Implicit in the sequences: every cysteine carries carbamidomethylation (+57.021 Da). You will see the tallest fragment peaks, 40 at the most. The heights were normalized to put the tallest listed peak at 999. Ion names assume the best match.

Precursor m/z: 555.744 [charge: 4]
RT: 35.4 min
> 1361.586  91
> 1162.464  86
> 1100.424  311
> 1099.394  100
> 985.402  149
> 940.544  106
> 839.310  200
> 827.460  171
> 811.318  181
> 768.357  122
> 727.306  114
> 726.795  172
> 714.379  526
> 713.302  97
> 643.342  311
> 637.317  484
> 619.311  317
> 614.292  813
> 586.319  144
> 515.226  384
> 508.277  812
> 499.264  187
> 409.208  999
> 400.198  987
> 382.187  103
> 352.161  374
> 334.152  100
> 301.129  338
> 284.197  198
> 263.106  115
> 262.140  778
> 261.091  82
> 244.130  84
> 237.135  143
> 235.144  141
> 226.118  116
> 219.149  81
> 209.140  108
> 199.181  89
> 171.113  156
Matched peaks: 262.140 [y2 +DK], 409.208 [y3 +F], 508.277 [y4 +V], 637.317 [y5 +E], 768.357 [y6 +M], 985.402 [y8 +GC], 1100.424 [y9 +D], 400.198 [b3 +VYH], 499.264 [b4 +V], 614.292 [b5 +D], 726.795 [b13++], 244.130 [y2-H2O], 619.311 [y5-H2O], 382.187 [b3-H2O], 235.144 [a2], 209.140 [int HV-CO], 237.135 [int HV], 261.091 [int ME], 301.129 [int YH], 352.161 [int HVD], 515.226 [int YHVD]
Proposed sequence: VYHVDPSANHDGCMEVFDK, 99%
Elemental formula: C95H138N26O32S2
Calculated mass: 2218.9412 Da
Bond coverage: 10 of 18
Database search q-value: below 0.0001
Source protein: 1,3-beta-glucanosyltransferase (SMACR_04192, A0A8S8ZG57)
Position in protein: 74-92
Probably mixed in: AVLIAGPPSTGK, charge 2, m/z 555.83; its peaks: 171.113 [b2], 284.197 [b3], 586.319 [y6], 643.342 [y7], 714.379 [y8], 827.460 [y9], 940.544 [y10]

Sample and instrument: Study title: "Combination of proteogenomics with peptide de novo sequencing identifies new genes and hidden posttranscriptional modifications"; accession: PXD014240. Organism: Sordaria macrospora. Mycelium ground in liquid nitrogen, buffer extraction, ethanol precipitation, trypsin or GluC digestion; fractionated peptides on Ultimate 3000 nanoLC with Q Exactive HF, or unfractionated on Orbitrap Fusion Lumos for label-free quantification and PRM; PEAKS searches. Sample details: strain: R19027 (wild type); genotype: wild type; genome: PRJNA391581; material: mycelium; time: 7 days; medium: BMM liquid medium; method: trypsin digestion, pH 8. Proteolysis: trypsin.